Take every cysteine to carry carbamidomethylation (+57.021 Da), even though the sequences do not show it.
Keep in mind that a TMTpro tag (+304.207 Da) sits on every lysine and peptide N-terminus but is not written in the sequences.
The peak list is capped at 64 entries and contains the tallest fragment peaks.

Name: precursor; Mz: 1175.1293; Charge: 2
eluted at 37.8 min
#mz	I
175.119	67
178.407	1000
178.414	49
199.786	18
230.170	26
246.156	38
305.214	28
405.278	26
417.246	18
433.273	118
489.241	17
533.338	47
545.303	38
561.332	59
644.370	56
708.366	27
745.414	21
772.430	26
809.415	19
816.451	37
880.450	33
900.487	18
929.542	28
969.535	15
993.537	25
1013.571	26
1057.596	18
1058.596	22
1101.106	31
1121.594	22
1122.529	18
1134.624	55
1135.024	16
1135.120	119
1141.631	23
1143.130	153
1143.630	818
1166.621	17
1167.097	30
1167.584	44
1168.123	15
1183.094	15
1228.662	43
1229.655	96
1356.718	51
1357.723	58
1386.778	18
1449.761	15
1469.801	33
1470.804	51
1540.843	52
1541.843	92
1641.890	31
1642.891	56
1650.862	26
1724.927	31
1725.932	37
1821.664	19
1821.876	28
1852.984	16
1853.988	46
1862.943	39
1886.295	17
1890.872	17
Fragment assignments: {"1143.130": "precursor-CH4SO++", "433.273": "b1", "1541.843": "y13 M+1", "175.119": "y1", "561.332": "b2", "1357.723": "y11 M+1", "644.370": "y5", "1642.891": "y14 M+1", "1540.843": "y13", "1356.718": "y11", "1470.804": "y12 M+1", "533.338": "a2", "1228.662": "y10", "545.303": "y4", "816.451": "b5-CH4SO", "1725.932": "y15-CH4SO M+1", "880.450": "b5", "1469.801": "y12", "1724.927": "y15-CH4SO", "1641.890": "y14", "305.214": "tag ion", "929.542": "b6-CH4SO", "708.366": "b3", "1013.571": "y8", "772.430": "y6", "405.278": "a1", "993.537": "b6", "1141.631": "y9", "1121.594": "b7", "1058.596": "b7-CH4SO M+1", "745.414": "b4-CH4SO", "809.415": "b4", "417.246": "y3", "1057.596": "b7-CH4SO", "900.487": "y7", "1166.621": "precursor-NH3++", "1852.984": "y16-CH4SO", "1449.761": "b10"}
Putative peptide: QQM[+15.9949]TALQSQLQQVQLER (confidence 99%)
Mods: oxidation on M3 | Molecular formula: C92[13C]7H170N28[15N]2O33S | Calculated monoisotopic mass: 2348.2443 Da | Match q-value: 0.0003 | Observed mass: 2348.244 Da

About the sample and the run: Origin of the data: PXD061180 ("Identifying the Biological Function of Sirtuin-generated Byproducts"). Material from Homo sapiens was analysed. HCT116 NP-40 lysates treated 30 min with 1 mM metabolite or water, heated 48-58 °C, soluble fraction pooled, SP3 trypsin/LysC digestion, TMTpro labelling, basic RP fractionation (12 fractions), nanoLC-MS/MS on Orbitrap Fusion Lumos, HCD MS2. Sample conditions: strain: HCT116; material: cell lysate; extract: soluble fraction after 48-58 °C heat gradient; multiplexed treatments: water control, O-acetyl-ADP-ribose, ADP-ribose, nicotinamide, NAD, AMP (1 mM each). The proteins underwent trypsin digestion. How were the spectra acquired? On Orbitrap Fusion Lumos, using HCD.